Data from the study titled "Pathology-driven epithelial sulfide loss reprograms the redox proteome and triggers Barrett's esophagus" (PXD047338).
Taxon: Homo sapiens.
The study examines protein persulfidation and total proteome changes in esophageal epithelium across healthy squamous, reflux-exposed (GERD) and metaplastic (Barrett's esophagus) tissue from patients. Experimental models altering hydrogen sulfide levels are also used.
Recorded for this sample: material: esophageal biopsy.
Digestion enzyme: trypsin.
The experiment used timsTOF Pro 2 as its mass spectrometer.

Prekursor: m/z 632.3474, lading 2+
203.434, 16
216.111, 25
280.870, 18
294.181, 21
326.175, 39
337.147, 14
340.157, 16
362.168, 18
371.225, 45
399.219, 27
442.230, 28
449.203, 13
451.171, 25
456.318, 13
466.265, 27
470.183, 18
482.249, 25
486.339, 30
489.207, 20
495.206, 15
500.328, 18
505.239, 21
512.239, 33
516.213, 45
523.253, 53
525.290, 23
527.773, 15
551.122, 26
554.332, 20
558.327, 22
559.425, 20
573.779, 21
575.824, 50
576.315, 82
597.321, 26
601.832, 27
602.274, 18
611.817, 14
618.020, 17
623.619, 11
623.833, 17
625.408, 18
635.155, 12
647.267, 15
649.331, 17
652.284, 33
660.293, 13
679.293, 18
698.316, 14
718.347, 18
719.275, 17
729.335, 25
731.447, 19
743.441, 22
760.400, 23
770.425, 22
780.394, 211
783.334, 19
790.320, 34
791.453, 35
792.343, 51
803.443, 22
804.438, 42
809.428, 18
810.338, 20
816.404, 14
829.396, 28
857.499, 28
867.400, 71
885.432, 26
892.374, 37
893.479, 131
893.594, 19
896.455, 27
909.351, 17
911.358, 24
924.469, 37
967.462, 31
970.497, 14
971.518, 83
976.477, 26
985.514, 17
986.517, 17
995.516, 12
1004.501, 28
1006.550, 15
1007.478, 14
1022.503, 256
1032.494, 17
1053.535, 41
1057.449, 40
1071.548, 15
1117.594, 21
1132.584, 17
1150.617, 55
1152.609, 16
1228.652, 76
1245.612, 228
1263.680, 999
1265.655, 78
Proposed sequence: IKEIKENDFK (0.99)
Theoretical neutral mass: 1262.6871 Da
Intensity explained: 21%
Backbone bonds with an ion: 8 of 9
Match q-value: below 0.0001
Measured neutral mass: 1262.680 Da
Order not fixed by the main ion series: N7-D8
Fragment matches: [(294.18, "y2"), (371.23, "b3"), (505.24, "y4-H2O"), (523.25, "y4"), (623.83, "precursor-NH3^2"), (652.28, "y5"), (780.39, "y6"), (893.48, "y7"), (1004.50, "y8-H2O"), (1022.50, "y8"), (1117.59, "b9"), (1132.58, "y9-H2O"), (1150.62, "y9")]